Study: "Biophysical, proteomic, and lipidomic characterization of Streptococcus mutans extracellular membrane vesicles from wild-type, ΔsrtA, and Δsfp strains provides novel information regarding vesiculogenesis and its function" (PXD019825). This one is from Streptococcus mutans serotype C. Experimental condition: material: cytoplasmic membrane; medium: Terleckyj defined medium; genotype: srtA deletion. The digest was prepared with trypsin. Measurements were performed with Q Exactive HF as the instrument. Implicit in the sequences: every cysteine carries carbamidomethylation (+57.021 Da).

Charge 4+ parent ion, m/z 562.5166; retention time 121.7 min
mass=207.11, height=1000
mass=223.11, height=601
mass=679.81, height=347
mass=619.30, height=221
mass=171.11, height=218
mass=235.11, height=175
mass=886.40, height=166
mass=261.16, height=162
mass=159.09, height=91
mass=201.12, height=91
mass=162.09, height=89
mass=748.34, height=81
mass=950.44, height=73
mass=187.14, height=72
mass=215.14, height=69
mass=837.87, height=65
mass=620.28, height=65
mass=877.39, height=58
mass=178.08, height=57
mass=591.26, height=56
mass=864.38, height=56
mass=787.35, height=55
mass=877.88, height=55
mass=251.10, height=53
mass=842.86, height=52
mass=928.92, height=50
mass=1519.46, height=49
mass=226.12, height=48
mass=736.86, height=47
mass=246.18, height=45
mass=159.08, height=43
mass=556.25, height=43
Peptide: AYLAGASAQYESEVVYHNM[Oxidation]K
Assignment confidence: toss-up
Precursor neutral mass: 2246.037 Da
Peak identities: y15²⁺ = 886.40; y15³⁺ = 591.26; y17²⁺ = 950.44; b2 = 235.11; y15-H2O²⁺ = 877.39; y15-NH3²⁺ = 877.88; a2 = 207.11